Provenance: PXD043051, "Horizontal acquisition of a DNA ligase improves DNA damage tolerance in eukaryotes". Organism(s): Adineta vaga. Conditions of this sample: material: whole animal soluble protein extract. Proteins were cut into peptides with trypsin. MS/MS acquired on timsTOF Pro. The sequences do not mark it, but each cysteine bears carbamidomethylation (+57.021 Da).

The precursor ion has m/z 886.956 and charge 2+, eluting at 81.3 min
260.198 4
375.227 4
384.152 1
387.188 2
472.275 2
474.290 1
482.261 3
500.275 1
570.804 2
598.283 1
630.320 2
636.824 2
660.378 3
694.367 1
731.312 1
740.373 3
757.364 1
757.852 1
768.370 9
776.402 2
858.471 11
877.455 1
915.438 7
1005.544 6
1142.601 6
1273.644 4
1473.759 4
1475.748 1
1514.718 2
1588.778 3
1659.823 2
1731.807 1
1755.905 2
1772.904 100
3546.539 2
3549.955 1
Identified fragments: 260.198: y2 +LK, 375.227: y3 +D, 474.290: y4 +V, 660.378: y5 +W, 858.471: y7 +PT, 1005.544: y8 +F, 1142.601: y9 +H, 1273.644: y10 +M, 1473.759: y12 +SI, 1588.778: y13 +D, 1659.823: y14 +A, 387.188: b4, 500.275: b5 +I, 768.370: b7 +MH, 915.438: b8 +F, 757.364: b13^2+, 482.261: b5-H2O, 472.275: a5, 740.373: a7, 1772.904: precursor
Candidate: LADSIMHFPTWVDLK
Confidence: 99%
Modified residues: none
Elemental formula: C83H125N19O22S
Theoretical neutral mass: 1771.8967 Da
Intensity explained: 88%
Bonds covered: 12 of 14
Order not shown by the fragments: P9-T10, L14-K15